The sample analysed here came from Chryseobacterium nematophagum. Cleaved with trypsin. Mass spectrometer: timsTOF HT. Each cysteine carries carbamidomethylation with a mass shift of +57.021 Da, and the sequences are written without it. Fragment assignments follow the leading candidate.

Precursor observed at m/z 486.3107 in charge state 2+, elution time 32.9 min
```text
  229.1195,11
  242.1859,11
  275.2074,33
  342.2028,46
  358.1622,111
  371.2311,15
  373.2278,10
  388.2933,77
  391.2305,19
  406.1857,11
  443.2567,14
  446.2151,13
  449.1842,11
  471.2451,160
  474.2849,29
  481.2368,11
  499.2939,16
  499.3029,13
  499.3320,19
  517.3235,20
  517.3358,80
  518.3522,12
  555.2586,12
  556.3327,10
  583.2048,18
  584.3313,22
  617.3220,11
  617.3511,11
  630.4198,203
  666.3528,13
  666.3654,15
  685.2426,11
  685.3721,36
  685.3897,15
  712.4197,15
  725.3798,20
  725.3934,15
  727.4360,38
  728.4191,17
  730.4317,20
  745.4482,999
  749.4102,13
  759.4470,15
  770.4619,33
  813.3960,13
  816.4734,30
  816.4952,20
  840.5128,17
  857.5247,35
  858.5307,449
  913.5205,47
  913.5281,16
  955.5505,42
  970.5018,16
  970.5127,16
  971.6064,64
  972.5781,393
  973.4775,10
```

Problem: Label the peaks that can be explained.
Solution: 229.1195: int. ID, 242.1859: int. LK, 275.2074: y2, 342.2028: b3, 358.1622: int. DLE, 371.2311: int. ELK, 373.2278: y6++, 388.2933: y3, 471.2451: int. IDLE, 517.3358: y4, 556.3327: a5, 584.3313: b5, 630.4198: y5, 727.4360: y6-H2O, 728.4191: y6-NH3, 745.4482: y6, 858.5307: y7

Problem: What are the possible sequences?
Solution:
  IIDLELKK (confidence 99%)